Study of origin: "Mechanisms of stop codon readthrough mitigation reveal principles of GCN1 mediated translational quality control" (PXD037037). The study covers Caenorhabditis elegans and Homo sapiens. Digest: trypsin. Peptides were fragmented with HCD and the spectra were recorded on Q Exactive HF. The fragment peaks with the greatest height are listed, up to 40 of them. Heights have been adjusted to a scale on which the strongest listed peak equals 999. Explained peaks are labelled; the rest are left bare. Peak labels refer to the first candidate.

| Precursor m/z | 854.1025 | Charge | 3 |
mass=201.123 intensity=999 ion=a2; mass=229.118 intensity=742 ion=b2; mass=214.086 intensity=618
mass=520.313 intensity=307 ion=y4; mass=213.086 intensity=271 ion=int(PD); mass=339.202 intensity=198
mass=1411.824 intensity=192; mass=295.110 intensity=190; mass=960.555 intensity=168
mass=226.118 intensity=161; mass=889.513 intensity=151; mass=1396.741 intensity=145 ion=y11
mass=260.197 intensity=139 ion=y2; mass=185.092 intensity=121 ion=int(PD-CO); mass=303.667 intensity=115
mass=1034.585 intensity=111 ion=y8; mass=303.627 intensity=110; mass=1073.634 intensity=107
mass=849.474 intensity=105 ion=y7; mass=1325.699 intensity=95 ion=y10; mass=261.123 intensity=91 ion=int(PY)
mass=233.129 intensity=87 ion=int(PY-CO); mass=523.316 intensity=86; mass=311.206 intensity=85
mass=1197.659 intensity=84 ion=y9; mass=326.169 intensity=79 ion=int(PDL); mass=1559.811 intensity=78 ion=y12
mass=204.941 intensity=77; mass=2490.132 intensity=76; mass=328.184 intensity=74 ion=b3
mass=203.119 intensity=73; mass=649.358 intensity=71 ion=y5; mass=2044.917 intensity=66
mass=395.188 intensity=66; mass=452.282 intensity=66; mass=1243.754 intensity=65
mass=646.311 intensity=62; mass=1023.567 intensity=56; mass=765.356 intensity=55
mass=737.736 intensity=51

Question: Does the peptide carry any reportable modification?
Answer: Modified: yes (carbamidomethylation on K14).

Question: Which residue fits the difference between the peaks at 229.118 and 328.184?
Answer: A residue mass of 99.068, that of valine (V), matches the observed gap of 99.066.

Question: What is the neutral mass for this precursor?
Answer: 2559.286 Da; that is (m/z − 1.00728) times 3.

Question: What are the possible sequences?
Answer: DLVPDLSNFYAQYK[+57.0215]SIEPYLK
Match confidence: 90%

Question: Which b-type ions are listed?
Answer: b2 and b3.